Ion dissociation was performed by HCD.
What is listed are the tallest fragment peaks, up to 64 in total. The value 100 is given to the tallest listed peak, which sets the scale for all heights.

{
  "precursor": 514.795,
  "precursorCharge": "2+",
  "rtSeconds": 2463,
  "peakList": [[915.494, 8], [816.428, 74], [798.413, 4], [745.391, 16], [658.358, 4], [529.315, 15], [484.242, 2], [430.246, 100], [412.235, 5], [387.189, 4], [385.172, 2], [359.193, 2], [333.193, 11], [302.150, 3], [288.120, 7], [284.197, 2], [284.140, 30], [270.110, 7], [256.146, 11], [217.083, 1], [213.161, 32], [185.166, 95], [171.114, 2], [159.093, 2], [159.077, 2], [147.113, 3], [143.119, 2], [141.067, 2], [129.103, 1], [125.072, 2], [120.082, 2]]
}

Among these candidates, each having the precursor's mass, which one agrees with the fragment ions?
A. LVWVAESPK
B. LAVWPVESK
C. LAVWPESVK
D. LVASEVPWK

D, sequence LVASEVPWK. Compare the matched b and y ions: 4 for A, 4 for B, 4 for C and 10 for D.

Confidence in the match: 0.99
Peak assignments:
* 147.113 = y1
* 333.193 = y2
* 430.246 = y3
* 529.315 = y4
* 658.358 = y5
* 745.391 = y6
* 816.428 = y7
* 915.494 = y8
* 213.161 = b2
* 284.197 = b3
* 129.103 = y1-H2O
* 412.235 = y3-H2O
* 798.413 = y7-H2O
* 185.166 = a2
* 141.067 = AS-H2O internal
* 143.119 = VA-CO internal
* 159.077 = AS internal
* 171.114 = VA internal
* 217.083 = SE internal
* 256.146 = PW-CO internal
* 270.110 = ASE-H2O internal
* 284.140 = PW internal
* 288.120 = ASE internal
* 387.189 = VASE internal
* 159.093 = Imm-W